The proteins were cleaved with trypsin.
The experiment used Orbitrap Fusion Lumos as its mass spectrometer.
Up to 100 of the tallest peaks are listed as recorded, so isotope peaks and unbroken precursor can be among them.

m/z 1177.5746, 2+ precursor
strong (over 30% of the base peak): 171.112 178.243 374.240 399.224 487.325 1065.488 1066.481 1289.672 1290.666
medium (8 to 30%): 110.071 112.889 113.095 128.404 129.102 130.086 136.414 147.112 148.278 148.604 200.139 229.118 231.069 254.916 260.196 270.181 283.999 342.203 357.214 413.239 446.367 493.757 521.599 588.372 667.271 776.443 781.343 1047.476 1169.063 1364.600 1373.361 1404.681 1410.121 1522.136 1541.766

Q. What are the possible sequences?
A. AVVELEGDHDPSNNTTSTINIK [secure, 99%]

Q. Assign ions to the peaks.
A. 147.112 = y1, 260.196 = y2, 374.240 = y3, 487.325 = y4, 588.372 = y5, 776.443 = y7, 1289.672 = y12, 1404.681 = y13, 1541.766 = y14, 171.112 = b2, 270.181 = b3, 399.224 = b4, 1065.488 = b10, 129.102 = y1-H2O, 130.086 = y1-NH3, 357.214 = y3-NH3, 1047.476 = b10-H2O, 781.343 = b15-NH3 2+, 1169.063 = p-NH3 2+, 229.118 = internal VE, 342.203 = internal VEL, 110.071 = immonium H, 1290.666 = y12 M+1

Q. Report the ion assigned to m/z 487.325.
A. m/z 487.325 = y4; the last 4 residues (INIK), charge 1+.